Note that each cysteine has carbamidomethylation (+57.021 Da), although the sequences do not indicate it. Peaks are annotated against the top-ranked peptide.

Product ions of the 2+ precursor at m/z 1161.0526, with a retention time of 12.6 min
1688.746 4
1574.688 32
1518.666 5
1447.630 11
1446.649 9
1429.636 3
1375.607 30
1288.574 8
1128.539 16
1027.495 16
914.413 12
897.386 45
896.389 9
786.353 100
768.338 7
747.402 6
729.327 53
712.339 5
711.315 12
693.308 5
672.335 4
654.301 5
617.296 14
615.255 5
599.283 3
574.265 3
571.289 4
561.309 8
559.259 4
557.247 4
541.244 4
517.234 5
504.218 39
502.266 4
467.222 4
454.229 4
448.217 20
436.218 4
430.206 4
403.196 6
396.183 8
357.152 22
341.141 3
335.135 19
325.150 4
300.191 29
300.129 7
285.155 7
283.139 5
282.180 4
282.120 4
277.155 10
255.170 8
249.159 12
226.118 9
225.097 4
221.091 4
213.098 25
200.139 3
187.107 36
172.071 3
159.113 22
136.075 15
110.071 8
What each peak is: 213.10 y2, 300.13 y3, 357.15 y4, 504.22 y5, 729.33 y7, 786.35 y8, 914.41 y9, 1027.50 y10, 1128.54 y11, 1288.57 y12, 1375.61 y13, 1446.65 y14, 1574.69 y16, 187.11 b2, 300.19 b3, 747.40 b7, 282.12 y3-H2O, 615.26 y6-NH3, 711.32 y7-H2O, 768.34 y8-H2O, 896.39 y9-H2O, 897.39 y9-NH3, 282.18 b3-H2O, 502.27 b5-H2O, 617.30 b6-NH3, 159.11 a2, 172.07 int. GN, 221.09 int. YG, 225.10 int. SH, 226.12 int. PQ, 249.16 int. LY-CO, 277.16 int. LY, 283.14 int. QGP, 285.16 int. GNL, 335.14 int. YGN, 430.21 int. GPQF, 448.22 int. LYGN, 654.30 int. PQFGSH, 110.07 immonium H, 136.08 immonium Y
Possible sequences: {"SVLYGNLGAASCTLQGPQFGSHG": 0.99}
Mods: only the fixed ones; Calculated mass: 2320.0906 Da; Backbone bonds with an ion: 15 of 22; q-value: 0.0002; Stretches of unproven order: S1-V2, Y4-L7, G8-A9, P17-Q18, H22-G23

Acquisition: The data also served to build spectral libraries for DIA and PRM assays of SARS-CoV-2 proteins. Digest: trypsin. The spectra were recorded on Orbitrap Fusion Lumos.